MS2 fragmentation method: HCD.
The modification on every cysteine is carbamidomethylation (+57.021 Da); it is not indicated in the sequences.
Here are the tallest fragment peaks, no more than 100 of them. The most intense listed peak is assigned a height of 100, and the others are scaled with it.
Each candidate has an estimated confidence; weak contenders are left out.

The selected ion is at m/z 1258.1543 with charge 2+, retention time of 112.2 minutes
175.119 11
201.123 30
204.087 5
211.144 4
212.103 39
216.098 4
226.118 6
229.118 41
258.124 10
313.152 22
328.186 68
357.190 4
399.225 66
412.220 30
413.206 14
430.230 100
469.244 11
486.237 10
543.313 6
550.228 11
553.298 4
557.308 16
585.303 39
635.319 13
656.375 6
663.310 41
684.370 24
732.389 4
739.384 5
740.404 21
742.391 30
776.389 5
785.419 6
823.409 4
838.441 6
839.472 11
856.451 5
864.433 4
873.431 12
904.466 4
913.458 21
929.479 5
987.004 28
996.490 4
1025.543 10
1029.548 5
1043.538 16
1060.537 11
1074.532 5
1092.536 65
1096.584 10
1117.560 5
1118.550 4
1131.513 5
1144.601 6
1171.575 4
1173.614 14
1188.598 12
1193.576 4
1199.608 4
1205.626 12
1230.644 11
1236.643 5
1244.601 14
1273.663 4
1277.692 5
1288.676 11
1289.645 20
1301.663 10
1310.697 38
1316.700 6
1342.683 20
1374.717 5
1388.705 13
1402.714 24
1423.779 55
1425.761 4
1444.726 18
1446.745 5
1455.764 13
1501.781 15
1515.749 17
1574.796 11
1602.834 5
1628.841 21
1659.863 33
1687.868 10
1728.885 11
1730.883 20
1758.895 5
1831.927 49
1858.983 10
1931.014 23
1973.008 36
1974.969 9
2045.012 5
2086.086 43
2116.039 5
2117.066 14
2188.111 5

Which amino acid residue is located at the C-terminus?
Valine, symbol V.

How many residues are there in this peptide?
Residues: 23.

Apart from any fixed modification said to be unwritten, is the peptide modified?
Nope.

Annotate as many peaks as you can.
430.230: y4, 543.313: y5, 1092.536: y10, 1205.626: y11, 1342.683: y12, 1455.764: y13, 1602.834: y14, 1659.863: y15, 1730.883: y16, 1831.927: y17, 1931.014: y18, 2117.066: y19, 2188.111: y20, 229.118: b2, 328.186: b3, 399.225: b4, 585.303: b5, 684.370: b6, 785.419: b7, 856.451: b8, 1060.537: b10, 1173.614: b11, 1310.697: b12, 1423.779: b13, 929.479: b17^2+, 1973.008: b18, 987.004: b18^2+, 2086.086: b19, 1043.538: b19^2+, 1199.608: b22^2+, 412.220: y4-18, 413.206: y4-17, 1074.532: y10-18, 1188.598: y11-17, 838.441: b8-18, 201.123: a2, 557.308: a5, 656.375: a6, 211.144: internal-IP, 212.103: internal-PN, 216.098: internal-NT, 258.124: internal-AW, 313.152: internal-PNT, 357.190: internal-VAW, 550.228: internal-PHAED, 663.310: internal-PHAEDI

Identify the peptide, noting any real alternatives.
1. DLVAWVTAGFLHIPHAEDIPNTV - 0.99

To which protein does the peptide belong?
Amine oxidase [copper-containing] 3 (AOC3, Q16853), residues 673 to 695.

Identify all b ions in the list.
b2, b3, b4, b5, b6, b7, b8, b10, b11, b12, b13, b17, b18, b19 and b22.